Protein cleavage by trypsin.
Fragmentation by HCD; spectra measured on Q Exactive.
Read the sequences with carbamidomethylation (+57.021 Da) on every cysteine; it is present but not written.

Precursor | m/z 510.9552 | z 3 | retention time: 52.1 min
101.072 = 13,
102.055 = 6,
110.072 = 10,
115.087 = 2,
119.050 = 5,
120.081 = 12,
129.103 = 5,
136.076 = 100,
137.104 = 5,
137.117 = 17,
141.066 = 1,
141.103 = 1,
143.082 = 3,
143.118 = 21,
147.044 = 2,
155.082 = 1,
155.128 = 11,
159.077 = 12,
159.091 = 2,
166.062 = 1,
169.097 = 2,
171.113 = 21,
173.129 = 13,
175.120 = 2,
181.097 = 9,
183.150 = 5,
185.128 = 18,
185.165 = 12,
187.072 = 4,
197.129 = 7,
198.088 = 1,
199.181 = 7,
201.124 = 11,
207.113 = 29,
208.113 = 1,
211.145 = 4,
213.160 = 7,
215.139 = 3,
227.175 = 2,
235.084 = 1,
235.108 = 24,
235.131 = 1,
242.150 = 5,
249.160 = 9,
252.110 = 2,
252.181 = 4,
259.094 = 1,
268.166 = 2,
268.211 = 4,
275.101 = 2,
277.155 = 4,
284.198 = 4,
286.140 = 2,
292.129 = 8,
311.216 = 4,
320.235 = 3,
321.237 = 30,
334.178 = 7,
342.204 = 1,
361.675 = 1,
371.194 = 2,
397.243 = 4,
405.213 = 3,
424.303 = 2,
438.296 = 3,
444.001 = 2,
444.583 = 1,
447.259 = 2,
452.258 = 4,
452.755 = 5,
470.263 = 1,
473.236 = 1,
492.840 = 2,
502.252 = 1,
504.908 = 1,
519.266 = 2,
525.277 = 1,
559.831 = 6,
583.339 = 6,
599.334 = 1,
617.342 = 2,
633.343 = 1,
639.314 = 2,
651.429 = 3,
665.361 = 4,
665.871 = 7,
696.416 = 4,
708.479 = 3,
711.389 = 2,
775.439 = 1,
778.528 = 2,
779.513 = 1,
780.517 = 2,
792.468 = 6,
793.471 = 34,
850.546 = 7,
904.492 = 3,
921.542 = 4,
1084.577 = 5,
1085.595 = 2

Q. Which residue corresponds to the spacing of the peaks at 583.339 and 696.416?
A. Delta = 113.077; match: leucine or isoleucine (L/I) (residue mass 113.084).

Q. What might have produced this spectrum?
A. YAVLYQPLFDK[Label:13C(6)15N(2)]R[Label:13C(6)15N(4)]
Reliability: 0.99

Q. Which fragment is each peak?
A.
immonium Y	136.076
y6	793.471
y2	321.237
a2	207.113
b2	235.108
int. AV	171.113
int. AV-CO	143.118
y1	185.128
immonium Q	101.072
int. VL-CO	185.165
immonium F	120.081
int. LY-CO	249.160
int. YQ	292.129
int. VL	213.160
b3	334.178
y4	583.339
y8	1084.577
int. PL-CO	183.150
y7-NH3++	452.755
int. AVL	284.198
y7-H2O++	452.258
y7	921.542
int. PL	211.145
y5	696.416
int. LY	277.155
b11-NH3++	665.361
y6++	397.243
int. LYQ	405.213
y7-NH3	904.492
b4	447.259
y9++	599.334

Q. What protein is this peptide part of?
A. Nucleosome assembly protein 1-like 1 (NAP1L1, P55209, Homo sapiens), residues 106 to 117.